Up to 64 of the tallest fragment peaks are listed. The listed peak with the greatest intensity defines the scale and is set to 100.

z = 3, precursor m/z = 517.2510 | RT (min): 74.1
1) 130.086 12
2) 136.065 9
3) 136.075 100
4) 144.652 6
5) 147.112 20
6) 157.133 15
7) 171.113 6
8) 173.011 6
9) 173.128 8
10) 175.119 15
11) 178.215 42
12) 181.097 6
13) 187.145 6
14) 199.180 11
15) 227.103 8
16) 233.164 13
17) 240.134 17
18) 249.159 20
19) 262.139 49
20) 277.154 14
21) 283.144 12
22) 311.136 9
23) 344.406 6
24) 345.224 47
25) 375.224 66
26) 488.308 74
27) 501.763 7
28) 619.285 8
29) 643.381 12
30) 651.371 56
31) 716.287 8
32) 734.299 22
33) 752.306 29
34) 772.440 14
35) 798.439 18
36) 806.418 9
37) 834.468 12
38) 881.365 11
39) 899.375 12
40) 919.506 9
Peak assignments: y1 at 147.112; y2 at 262.139; y3 at 375.224; y4 at 488.308; y5 at 651.371; y6 at 798.439; b6 at 752.306; b7 at 899.375; y1-NH3 at 130.086; b2-H2O at 240.134; b6-H2O at 734.299; b7-H2O at 881.365; int. YI-CO at 249.159; int. YI at 277.154; int. FY-CO at 283.144; int. FY at 311.136; Imm-Y at 136.075
Likeliest peptide: EKYDTDFYILDK - 99%
PTMs: none; Molecular formula: C72H104N14O24; Precursor mass error: -2.3 ppm; Bonds covered: 6 of 11; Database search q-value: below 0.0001; Protein's organism: Homo sapiens; Observed mass: 1548.731 Da; Residues whose order the peaks leave open: E1-D6

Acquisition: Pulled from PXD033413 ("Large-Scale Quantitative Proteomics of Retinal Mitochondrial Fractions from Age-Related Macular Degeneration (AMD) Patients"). The biological source of the sample is Homo sapiens. Sample conditions: material: retinal pigment epithelium, organelle-enriched fraction; clinical group: no AMD (Minnesota Grading System stage 1). Digestion protease: trypsin. Instrument for these spectra: Orbitrap Fusion Lumos.